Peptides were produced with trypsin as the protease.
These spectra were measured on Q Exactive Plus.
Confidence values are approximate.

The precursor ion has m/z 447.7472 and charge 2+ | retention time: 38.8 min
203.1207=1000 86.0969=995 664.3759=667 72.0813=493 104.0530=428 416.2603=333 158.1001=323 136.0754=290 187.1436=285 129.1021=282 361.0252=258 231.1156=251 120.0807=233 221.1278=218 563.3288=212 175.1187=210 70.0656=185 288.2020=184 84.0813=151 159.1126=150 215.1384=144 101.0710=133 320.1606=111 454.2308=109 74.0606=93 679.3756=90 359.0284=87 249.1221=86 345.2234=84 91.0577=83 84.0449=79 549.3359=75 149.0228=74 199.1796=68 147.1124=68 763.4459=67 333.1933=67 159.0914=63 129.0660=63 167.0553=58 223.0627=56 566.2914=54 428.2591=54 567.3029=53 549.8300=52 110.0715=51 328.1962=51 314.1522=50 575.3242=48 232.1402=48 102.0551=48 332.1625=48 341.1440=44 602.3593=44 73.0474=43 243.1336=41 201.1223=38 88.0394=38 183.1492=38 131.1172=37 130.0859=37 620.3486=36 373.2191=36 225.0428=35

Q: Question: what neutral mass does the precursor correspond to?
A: Multiplying (m/z − 1.00728) by 2 gives a neutral mass of 893.480 Da.

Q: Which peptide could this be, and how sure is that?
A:
1) MVTFAIGR - almost certain

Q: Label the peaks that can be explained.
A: 72.0813 [immonium V]; 74.0606 [immonium T]; 86.0969 [immonium L/I]; 104.0530 [immonium M]; 120.0807 [immonium F]; 175.1187 [y1]; 201.1223 [int(VT)]; 203.1207 [a2]; 221.1278 [int(TF-CO)]; 231.1156 [b2]; 232.1402 [y2]; 249.1221 [int(TF)]; 314.1522 [b3-H2O]; 320.1606 [int(TFA)]; 328.1962 [y3-NH3]; 332.1625 [b3]; 345.2234 [y3]; 373.2191 [y7-H2O++]; 416.2603 [y4]; 563.3288 [y5]; 664.3759 [y6]; 763.4459 [y7]

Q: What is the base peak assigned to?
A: At m/z 203.1207: a2, corresponding to the first 2 residues (MV), charge 1+, minus CO.

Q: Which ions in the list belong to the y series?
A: y1, y2, y3, y4, y5, y6 and y7.